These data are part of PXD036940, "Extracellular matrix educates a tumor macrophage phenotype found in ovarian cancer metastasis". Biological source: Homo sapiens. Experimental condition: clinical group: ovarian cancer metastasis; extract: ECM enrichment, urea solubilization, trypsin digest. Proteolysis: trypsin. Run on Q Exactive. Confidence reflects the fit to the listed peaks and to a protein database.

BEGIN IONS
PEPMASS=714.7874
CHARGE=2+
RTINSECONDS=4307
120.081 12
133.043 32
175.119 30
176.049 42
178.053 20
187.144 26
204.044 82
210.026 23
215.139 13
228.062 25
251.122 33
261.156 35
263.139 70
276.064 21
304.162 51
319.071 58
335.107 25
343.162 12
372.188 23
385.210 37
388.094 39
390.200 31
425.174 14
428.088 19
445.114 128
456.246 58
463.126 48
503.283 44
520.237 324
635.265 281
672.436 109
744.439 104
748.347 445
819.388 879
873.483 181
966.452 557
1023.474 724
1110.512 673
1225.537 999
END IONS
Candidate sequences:
1. [Carbamyl]-C[Carbamidomethyl]DSGFALDSEER (prob. 0.90)
Modifications: carbamylation on the N-terminus and carbamidomethylation on C1
Chemical formula: C56H85N17O25S
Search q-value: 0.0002
From protein: Fibrillin-1 (FBN1, P35555)
Location: 1055-1066
Protein's organism: Homo sapiens
Order not shown by the fragments: S9-E10
Explained peaks: F immonium (120.081), C(cam) immonium (133.043), y1 (175.119), a1 (176.049), b1 (204.044), y2 (304.162), b2 (319.071), b3-H2O (388.094), b4-H2O (445.114), b4 (463.126), y4 (520.237), y5 (635.265), y6 (748.347), y7 (819.388), y8 (966.452), y9 (1023.474), y10 (1110.512), y11 (1225.537)